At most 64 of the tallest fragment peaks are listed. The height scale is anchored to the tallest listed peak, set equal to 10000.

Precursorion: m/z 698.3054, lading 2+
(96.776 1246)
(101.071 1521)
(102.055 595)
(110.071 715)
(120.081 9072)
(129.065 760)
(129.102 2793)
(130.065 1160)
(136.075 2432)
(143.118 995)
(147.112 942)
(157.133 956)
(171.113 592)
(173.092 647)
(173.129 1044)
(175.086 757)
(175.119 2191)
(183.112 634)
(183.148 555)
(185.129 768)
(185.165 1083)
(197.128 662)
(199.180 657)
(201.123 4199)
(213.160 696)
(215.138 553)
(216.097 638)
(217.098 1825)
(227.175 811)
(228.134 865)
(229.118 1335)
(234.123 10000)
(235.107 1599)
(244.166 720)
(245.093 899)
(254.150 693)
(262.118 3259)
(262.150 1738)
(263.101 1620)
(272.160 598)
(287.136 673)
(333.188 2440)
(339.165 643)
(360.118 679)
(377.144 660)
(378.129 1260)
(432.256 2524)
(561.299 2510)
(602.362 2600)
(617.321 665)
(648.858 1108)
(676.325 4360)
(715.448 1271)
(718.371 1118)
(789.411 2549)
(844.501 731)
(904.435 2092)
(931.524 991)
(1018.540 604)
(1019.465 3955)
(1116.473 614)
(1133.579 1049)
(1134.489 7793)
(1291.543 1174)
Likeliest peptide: NFDDDLDEVASR [confident]
Molecular formula: C57H86N16O25
Mass error: +0.9 ppm
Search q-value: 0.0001
Fragment matches: 234.12 (a2), 120.08 (immonium F), 1134.49 (y10), 676.33 (y6), 201.12 (DL-CO internal), 1019.47 (y9), 262.12 (b2), 789.41 (y7), 432.26 (y4), 561.30 (y5), 333.19 (y3), 175.12 (y1), 904.44 (y8), 262.15 (y2), 263.10 (FD internal), 235.11 (FD-CO internal), 229.12 (DL internal), 378.13 (FDD internal), 143.12 (VA-CO internal), 245.09 (b2-NH3), 360.12 (b3-NH3), 377.14 (b3), 1116.47 (y10-H2O), 102.06 (immonium E), 171.11 (VA internal)

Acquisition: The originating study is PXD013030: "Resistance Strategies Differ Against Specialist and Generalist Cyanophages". Conditions of this sample: organism: Synechococcus; treatment: cyanophage infection. The digesting enzyme was trypsin. Fragmentation was carried out by HCD, with Q Exactive as the instrument.